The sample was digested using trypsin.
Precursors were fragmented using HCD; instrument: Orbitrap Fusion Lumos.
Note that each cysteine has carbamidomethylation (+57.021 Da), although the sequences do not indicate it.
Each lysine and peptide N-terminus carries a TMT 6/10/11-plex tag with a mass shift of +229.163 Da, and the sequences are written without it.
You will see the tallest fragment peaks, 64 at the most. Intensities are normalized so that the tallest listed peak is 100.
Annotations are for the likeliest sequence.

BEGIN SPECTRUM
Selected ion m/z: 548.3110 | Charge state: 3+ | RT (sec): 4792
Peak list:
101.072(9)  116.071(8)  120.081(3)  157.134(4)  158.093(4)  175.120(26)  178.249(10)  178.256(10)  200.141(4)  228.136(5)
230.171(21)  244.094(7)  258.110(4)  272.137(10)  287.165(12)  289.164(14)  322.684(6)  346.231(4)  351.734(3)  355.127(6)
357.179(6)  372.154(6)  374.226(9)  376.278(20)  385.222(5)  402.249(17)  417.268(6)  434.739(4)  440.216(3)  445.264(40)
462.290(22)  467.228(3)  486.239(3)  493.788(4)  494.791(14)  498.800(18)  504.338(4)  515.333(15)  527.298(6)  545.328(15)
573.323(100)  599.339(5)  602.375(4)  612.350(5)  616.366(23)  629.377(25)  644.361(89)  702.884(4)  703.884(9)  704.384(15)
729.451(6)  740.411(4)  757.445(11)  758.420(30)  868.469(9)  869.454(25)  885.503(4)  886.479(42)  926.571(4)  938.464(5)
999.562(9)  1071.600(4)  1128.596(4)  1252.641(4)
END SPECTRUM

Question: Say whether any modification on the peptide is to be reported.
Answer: None.

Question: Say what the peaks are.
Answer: 175.120 -> y1, 289.164 -> y2, 402.249 -> y3, 515.333 -> y4, 629.377 -> y5, 758.420 -> y6, 886.479 -> y7, 999.562 -> y8, 374.226 -> b2, 445.264 -> b3, 573.323 -> b4, 644.361 -> b5, 757.445 -> b6, 885.503 -> b7, 1128.596 -> b9, 158.093 -> y1-NH3, 272.137 -> y2-NH3, 385.222 -> y3-NH3, 612.350 -> y5-NH3, 869.454 -> y7-NH3, 434.739 -> y7-H2O++, 346.231 -> a2, 417.268 -> a3, 545.328 -> a4, 616.366 -> a5, 729.451 -> a6, 200.141 -> int(NL-CO), 228.136 -> int(NL), 244.094 -> int(EN), 258.110 -> int(QE), 357.179 -> int(ENL), 372.154 -> int(QEN), 101.072 -> imm(Q), 230.171 -> intact tag

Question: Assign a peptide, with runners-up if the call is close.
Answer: GSAQALQENLLNR (secure, 99%)

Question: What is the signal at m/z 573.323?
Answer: The ion at m/z 573.323 is b4, corresponding to the first 4 residues (GSAQ), charge 1+.

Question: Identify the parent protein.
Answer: ABC transporter related (Dhaf_0275, B8G0S4), residues 225 to 237.